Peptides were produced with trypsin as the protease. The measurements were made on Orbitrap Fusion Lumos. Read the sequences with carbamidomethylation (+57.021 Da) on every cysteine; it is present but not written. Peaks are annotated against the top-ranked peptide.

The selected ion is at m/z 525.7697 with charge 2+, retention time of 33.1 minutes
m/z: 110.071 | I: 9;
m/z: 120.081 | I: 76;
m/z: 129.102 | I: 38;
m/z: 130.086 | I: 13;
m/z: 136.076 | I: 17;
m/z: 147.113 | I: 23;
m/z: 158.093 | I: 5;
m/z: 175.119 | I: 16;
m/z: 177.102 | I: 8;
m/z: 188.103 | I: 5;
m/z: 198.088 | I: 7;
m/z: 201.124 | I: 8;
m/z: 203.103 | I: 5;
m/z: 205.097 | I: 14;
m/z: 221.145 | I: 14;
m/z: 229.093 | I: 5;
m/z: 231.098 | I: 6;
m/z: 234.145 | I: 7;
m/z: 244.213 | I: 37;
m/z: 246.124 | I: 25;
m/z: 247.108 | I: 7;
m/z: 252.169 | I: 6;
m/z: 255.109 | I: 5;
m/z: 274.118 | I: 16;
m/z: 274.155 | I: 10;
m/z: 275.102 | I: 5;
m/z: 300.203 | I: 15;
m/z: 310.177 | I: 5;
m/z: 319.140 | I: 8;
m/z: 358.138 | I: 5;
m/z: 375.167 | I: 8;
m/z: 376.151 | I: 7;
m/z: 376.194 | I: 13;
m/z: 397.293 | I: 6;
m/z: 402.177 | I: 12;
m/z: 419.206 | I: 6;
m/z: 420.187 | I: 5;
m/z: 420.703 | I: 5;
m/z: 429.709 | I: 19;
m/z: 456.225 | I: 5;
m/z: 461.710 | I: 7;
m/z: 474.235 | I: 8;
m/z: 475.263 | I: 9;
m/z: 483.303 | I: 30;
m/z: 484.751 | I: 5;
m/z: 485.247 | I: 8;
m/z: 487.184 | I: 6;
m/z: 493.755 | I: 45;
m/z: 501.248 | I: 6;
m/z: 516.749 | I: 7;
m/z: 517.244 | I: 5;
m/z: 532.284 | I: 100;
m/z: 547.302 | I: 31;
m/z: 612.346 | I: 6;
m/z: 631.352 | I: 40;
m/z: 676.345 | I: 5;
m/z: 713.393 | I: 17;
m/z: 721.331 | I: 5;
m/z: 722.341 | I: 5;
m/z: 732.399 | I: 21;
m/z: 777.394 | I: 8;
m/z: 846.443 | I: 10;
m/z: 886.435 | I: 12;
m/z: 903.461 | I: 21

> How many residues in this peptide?
It has 10 residues.

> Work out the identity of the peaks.
120.081 = F immonium; 158.093 = y1-NH3; 175.119 = y1; 177.102 = a2; 201.124 = TV internal; 205.097 = b2; 319.140 = b3; 376.194 = y3; 402.177 = b4-H2O; 420.187 = b4; 475.263 = y4; 501.248 = b5-H2O; 532.284 = y5; 631.352 = y6; 732.399 = y7; 846.443 = y8; 886.435 = y9-NH3; 903.461 = y9

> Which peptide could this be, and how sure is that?
FGNTVGVSNR - 0.99

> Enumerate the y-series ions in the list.
y1, y3, y4, y5, y6, y7, y8 and y9.

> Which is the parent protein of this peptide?
Uncharacterized protein (EHI_192280, C4M1F9), residues 775 to 784.

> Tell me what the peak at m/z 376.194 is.
At m/z 376.194: y3, corresponding to the last 3 residues (SNR), charge 1+.